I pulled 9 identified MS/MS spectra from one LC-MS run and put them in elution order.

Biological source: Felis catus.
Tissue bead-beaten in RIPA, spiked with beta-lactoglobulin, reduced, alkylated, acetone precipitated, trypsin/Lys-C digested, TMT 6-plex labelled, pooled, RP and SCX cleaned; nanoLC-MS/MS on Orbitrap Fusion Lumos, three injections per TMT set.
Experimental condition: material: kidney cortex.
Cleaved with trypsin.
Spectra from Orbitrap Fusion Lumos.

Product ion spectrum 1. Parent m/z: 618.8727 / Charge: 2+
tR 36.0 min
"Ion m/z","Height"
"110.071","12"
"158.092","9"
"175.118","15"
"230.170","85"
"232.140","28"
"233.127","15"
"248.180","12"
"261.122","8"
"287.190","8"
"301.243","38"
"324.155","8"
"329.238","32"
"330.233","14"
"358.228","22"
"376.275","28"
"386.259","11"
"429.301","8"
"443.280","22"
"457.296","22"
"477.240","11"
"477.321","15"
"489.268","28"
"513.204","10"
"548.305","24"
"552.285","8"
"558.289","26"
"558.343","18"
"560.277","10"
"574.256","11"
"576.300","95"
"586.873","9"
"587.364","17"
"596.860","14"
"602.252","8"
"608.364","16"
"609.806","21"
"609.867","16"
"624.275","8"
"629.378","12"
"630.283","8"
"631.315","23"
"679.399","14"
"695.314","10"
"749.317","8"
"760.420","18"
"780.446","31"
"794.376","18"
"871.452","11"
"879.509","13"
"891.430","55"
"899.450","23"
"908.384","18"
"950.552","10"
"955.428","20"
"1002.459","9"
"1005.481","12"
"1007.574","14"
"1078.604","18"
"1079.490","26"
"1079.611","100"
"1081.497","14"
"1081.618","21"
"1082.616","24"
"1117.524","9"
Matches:
* [+229.1629]-GAVTAMTK[+229.1629] (secure, 99%)
Modified residues: a TMT 6/10/11-plex tag on the N-terminus and a TMT 6/10/11-plex tag on K8
Matched intensity: 27%
Bonds covered: 7 of 7
Fragment matches:
whole tag	230.170
b1	287.190
a2	330.233
b2	358.228
y1	376.275
a3	429.301
b3	457.296
y2	477.321
b4	558.343
y3	608.364
p-H2O²⁺	609.867
b5	629.378
y4	679.399
b6	760.420
y5	780.446
y6	879.509
y7	950.552

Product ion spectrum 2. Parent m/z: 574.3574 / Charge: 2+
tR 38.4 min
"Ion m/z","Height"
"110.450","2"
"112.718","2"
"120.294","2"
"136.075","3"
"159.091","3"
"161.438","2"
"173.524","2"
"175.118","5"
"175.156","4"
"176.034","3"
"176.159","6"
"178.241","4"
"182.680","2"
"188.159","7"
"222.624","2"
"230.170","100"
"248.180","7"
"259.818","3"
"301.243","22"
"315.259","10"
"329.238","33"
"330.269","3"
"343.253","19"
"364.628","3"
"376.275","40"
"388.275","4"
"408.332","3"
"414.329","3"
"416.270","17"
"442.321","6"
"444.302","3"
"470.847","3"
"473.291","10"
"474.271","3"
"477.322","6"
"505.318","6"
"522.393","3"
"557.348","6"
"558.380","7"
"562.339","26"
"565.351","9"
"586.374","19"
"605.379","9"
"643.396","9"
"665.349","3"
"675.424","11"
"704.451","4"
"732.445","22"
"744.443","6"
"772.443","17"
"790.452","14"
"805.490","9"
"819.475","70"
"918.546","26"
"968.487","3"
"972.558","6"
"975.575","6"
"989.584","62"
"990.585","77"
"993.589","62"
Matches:
* [+229.1629]-VSGLGEK[+229.1629] (secure, 99%)
Modified residues: a TMT 6/10/11-plex tag on the N-terminus and a TMT 6/10/11-plex tag on K7
Matched intensity: 51%
Bonds covered: 6 of 6
Fragment matches:
whole tag	230.170
a1	301.243
b1	329.238
y1	376.275
a2	388.275
b2	416.270
b3	473.291
y2	505.318
a4	558.380
y3	562.339
p-H2O²⁺	565.351
b4	586.374
b5	643.396
y4	675.424
y5	732.445
a6	744.443
b6	772.443
y6	819.475

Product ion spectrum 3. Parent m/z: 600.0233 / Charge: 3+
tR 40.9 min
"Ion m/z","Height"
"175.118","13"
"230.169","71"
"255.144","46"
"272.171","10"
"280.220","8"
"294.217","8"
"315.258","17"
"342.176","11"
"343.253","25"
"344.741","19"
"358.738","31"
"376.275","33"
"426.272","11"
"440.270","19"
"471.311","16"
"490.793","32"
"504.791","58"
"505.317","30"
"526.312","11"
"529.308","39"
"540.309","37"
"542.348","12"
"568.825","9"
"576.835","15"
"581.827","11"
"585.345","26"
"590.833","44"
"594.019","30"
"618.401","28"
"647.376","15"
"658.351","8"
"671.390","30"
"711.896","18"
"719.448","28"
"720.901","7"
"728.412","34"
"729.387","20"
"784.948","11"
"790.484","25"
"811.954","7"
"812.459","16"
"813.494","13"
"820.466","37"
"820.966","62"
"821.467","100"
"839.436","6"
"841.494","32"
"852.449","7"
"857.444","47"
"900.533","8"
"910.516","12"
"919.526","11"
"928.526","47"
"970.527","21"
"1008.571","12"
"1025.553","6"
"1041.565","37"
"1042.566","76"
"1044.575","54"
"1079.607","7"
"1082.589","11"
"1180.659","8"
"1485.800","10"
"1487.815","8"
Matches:
* [+229.1629]-LHNEISRTLEK[+229.1629] (secure, 98%)
Modified residues: a TMT 6/10/11-plex tag on the N-terminus and a TMT 6/10/11-plex tag on K11
Matched intensity: 28%
Bonds covered: 5 of 10
Fragment matches:
whole tag	230.169
a1	315.258
b1	343.253
y1	376.275
y2	505.317
b7²⁺	540.309
b8-H2O²⁺	581.827
b8²⁺	590.833
p-H2O³⁺	594.019
y3	618.401
b9²⁺	647.376
b10²⁺	711.896
y4	719.448
y10²⁺	728.412
b7	1079.607
b8	1180.659
Probable co-eluting peptide: [+229.1629]-LQAEGLSPR, 2+, precursor 600.35. Ions: y1 175.118, y2 272.171, b2 471.311, y5 529.308, b3 542.348, y6 658.351, b4 671.390, y7 729.387, b6 841.494, y8 857.444, b7 928.526

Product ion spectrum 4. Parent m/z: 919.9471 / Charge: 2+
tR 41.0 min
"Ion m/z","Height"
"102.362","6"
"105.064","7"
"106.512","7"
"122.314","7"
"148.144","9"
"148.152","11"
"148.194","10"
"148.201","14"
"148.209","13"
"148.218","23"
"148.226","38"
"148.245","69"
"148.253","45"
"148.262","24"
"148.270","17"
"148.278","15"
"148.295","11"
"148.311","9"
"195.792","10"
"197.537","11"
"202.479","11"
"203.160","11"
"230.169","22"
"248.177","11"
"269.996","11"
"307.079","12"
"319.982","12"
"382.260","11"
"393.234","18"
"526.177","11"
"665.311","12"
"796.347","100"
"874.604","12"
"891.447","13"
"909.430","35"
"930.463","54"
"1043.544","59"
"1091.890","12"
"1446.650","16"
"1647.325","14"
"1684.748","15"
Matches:
* [+229.1629]-YC[+57.0215]GADLPPAGSTTGSR (probable, 90%)
Modified residues: a TMT 6/10/11-plex tag on the N-terminus and carbamidomethylation on C2
Matched intensity: 38%
Bonds covered: 4 of 15
Fragment matches:
whole tag	230.169
b1	393.234
y7	665.311
b5	796.347
b6	909.430
y10	930.463
y11	1043.544
y15	1446.650

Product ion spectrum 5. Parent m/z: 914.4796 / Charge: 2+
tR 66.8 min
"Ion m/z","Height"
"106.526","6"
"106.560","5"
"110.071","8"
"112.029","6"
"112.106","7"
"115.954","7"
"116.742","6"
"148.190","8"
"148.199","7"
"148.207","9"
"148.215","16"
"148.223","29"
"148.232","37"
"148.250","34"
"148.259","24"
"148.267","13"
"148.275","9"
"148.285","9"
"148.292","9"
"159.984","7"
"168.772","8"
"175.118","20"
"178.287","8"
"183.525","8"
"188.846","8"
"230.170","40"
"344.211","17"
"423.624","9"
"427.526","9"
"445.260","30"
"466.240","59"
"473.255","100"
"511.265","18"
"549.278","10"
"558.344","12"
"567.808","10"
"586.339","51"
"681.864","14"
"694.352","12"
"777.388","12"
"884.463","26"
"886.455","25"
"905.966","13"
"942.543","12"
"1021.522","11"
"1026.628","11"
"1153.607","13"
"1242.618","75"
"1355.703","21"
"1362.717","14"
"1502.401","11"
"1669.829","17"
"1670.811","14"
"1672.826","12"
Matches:
* [+229.1629]-NEIPNSHILDQYR (secure, 99%)
Modified residues: a TMT 6/10/11-plex tag on the N-terminus
Matched intensity: 57%
Bonds covered: 8 of 12
Fragment matches:
Imm-H	110.071
y1	175.118
whole tag	230.170
b1	344.211
a2	445.260
y3	466.240
b2	473.255
b7²⁺	511.265
internal PNSHI	549.278
a3	558.344
b8²⁺	567.808
b3	586.339
b10²⁺	681.864
y5	694.352
b6	884.463
p-NH3²⁺	905.966
b7	1021.522
y10	1242.618
y11	1355.703
b10	1362.717

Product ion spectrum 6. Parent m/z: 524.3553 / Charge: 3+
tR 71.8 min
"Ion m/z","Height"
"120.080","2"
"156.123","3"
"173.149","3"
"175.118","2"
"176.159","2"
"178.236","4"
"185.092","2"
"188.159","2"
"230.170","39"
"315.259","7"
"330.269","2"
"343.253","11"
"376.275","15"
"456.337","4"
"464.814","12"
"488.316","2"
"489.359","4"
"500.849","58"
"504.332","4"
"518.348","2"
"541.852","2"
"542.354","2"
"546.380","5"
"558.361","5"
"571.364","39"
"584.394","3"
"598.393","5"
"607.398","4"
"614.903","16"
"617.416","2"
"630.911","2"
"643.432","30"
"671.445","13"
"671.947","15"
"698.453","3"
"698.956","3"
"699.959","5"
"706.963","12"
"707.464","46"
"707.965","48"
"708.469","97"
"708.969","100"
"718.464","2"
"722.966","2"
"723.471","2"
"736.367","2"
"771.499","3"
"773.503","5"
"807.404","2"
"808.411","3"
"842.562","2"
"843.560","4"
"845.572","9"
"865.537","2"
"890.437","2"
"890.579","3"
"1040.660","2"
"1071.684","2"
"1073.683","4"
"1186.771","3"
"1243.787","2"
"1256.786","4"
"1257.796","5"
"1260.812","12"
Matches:
* [+229.1629]-ILDK[+229.1629]PGLK[+229.1629] (secure, 99%)
Modified residues: a TMT 6/10/11-plex tag on the N-terminus, a TMT 6/10/11-plex tag on K4 and a TMT 6/10/11-plex tag on K8
Matched intensity: 37%
Bonds covered: 7 of 7
Fragment matches:
whole tag	230.170
a1	315.259
b1	343.253
y1	376.275
b2	456.337
b4²⁺	464.814
y2	489.359
y5²⁺	500.849
b5-H2O²⁺	504.332
p-H2O³⁺	518.348
b6²⁺	541.852
b6²⁺ isotope	542.354
y3	546.380
y6²⁺	558.361
b3	571.364
b7²⁺	598.393
y7²⁺	614.903
y4	643.432

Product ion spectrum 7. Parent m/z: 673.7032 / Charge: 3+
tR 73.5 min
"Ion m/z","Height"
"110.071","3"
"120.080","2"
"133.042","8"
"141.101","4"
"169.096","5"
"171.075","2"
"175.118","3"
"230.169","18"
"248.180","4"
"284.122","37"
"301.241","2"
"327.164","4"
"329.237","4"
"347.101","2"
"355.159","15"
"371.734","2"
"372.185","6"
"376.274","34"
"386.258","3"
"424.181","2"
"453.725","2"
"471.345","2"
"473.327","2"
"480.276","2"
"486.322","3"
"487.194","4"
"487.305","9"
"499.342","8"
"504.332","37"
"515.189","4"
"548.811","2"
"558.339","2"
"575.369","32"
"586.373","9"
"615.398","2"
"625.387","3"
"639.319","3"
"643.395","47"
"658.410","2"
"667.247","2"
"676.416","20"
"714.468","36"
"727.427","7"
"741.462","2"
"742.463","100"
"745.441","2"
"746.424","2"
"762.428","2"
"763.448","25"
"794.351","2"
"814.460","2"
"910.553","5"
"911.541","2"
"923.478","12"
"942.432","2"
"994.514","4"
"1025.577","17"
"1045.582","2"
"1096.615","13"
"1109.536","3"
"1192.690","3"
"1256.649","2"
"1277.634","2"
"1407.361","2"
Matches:
* [+229.1629]-VGLSGVPADAC[+57.0215]STAQK[+229.1629] (secure, 99%)
Modified residues: a TMT 6/10/11-plex tag on the N-terminus, carbamidomethylation on C11 and a TMT 6/10/11-plex tag on K16
Matched intensity: 89%
Bonds covered: 14 of 15
Fragment matches:
Imm-C(cam)	133.042
internal PA-CO	141.101
internal PA	169.096
whole tag	230.169
internal PAD	284.122
a1	301.241
b1	329.237
internal DAC[+57.0215]	347.101
internal PADA	355.159
y1	376.274
b2	386.258
y6-NH3²⁺	453.725
a3	471.345
y2-H2O	486.322
y2-NH3	487.305
b3	499.342
y2	504.332
internal PADAC[+57.0215]	515.189
y3-NH3	558.339
y3	575.369
b4	586.373
a5	615.398
b5-H2O	625.387
y10²⁺	639.319
b5	643.395
y4-H2O	658.410
y4	676.416
a6	714.468
b6	742.463
y5-H2O	745.441
y5-NH3	746.424
y5	763.448
b8	910.553
y6	923.478
y7	994.514
b9	1025.577
b10	1096.615
y8	1109.536
b11	1256.649
y10	1277.634

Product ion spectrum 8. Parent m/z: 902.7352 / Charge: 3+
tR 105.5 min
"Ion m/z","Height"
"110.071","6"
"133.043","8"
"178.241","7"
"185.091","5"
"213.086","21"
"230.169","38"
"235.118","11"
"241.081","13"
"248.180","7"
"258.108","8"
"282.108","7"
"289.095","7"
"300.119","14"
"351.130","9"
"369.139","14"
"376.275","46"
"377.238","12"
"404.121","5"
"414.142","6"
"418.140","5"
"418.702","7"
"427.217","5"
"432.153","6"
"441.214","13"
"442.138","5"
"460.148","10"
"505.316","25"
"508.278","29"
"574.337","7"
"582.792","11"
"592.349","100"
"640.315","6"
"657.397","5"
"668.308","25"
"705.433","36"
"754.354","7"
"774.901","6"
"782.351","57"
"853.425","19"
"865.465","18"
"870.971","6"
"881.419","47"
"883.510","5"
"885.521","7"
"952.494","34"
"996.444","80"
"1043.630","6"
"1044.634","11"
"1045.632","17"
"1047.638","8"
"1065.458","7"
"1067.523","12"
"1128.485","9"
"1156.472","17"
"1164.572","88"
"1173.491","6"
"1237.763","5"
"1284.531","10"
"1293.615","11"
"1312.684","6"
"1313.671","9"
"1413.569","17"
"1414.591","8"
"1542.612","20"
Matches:
* [+229.1629]-FMC[+57.0215]NVDC[+57.0215]QEEPDSC[+57.0215]ISEK[+229.1629] (secure, 99%)
Modified residues: a TMT 6/10/11-plex tag on the N-terminus, carbamidomethylation on C3, carbamidomethylation on C7, carbamidomethylation on C14 and a TMT 6/10/11-plex tag on K18
Matched intensity: 80%
Bonds covered: 17 of 17
Fragment matches:
Imm-C(cam)	133.043
internal PD-CO	185.091
internal PD	213.086
whole tag	230.169
internal QE	258.108
internal PDS-H2O	282.108
internal C[+57.0215]Q	289.095
internal PDS	300.119
y1	376.275
b1	377.238
internal DC[+57.0215]Q	404.121
internal C[+57.0215]QE	418.140
internal PDSC[+57.0215]	460.148
y2	505.316
b2	508.278
y3-H2O	574.337
y8²⁺	582.792
y3	592.349
a3	640.315
b3	668.308
y4	705.433
a4	754.354
b4	782.351
a5	853.425
y5	865.465
b5	881.419
y6	952.494
b6	996.444
y7	1067.523
a7	1128.485
b7	1156.472
y8	1164.572
b8	1284.531
y9	1293.615
b9	1413.569
b10	1542.612

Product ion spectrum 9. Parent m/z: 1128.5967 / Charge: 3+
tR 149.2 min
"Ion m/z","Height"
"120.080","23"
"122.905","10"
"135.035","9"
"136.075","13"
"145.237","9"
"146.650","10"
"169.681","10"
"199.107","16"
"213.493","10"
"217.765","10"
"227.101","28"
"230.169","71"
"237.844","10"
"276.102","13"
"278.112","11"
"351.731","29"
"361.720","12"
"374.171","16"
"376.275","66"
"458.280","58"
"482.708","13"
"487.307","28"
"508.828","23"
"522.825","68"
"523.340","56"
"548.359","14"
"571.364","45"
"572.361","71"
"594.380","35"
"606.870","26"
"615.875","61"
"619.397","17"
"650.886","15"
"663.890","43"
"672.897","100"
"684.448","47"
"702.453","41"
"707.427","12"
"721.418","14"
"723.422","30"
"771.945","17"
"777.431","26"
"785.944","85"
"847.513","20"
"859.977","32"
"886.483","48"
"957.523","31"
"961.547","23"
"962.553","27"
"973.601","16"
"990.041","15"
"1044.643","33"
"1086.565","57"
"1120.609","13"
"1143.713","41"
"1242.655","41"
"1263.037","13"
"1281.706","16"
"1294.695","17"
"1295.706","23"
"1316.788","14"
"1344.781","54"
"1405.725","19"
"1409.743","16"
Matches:
* [+229.1629]-K[+229.1629]DITGAVSNPEFFNYGVEAYEAFK[+229.1629] (secure, 99%)
Modified residues: a TMT 6/10/11-plex tag on the N-terminus, a TMT 6/10/11-plex tag on K1 and a TMT 6/10/11-plex tag on K24
Matched intensity: 73%
Bonds covered: 17 of 23
Fragment matches:
Imm-F	120.080
Imm-Y	136.075
internal PE-CO	199.107
internal PE	227.101
whole tag	230.169
internal NY	278.112
b2²⁺	351.731
internal PEF	374.171
y1	376.275
b5²⁺	487.307
b6²⁺	522.825
y2	523.340
b7²⁺	572.361
y3	594.380
b8-H2O²⁺	606.870
b8²⁺	615.875
b9-H2O²⁺	663.890
b9²⁺	672.897
b2-H2O	684.448
b2	702.453
b10²⁺	721.418
y4	723.422
b11-NH3²⁺	777.431
b11²⁺	785.944
y5	886.483
y6	957.523
b5	973.601
b14²⁺	990.041
b6	1044.643
y7	1086.565
b7	1143.713
y9	1242.655
a9	1316.788
b9	1344.781
y10	1405.725